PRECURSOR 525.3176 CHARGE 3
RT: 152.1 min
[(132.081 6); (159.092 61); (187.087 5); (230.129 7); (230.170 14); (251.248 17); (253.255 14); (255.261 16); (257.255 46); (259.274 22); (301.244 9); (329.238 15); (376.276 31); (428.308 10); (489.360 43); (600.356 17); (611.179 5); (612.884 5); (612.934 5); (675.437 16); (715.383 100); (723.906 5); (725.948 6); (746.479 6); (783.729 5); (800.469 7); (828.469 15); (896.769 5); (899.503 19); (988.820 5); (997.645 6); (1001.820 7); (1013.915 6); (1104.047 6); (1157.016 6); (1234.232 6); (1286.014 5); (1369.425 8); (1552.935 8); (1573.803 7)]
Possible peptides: {"(+229.16)-VVGDDIAWLK(+229.16)": "confident"}
Chemical formula: C68[13C]8H122N14[15N]2O19
Monoisotopic mass: 1572.9281 Da
Cleavages seen: 8 of 9
Organism: Mytilus galloprovincialis
Peak assignments:
376.276,y1
489.360,y2
675.437,y3
746.479,y4
329.238,b1
428.308,b2
600.356,b4
715.383,b5
828.469,b6
899.503,b7
301.244,a1
800.469,a6
159.092,immonium W
230.170,tag ion

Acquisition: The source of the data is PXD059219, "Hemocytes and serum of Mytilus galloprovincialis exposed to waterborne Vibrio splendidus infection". Species sampled: Mytilus galloprovincialis. Sample details: run type: fraction series; material: hemocytes; tmt mix: 5 control and 5 Vibrio splendidus infected pools; fraction: high pH fraction 6. Proteolysis was carried out with trypsin. Spectrometer: LTQ Orbitrap Elite.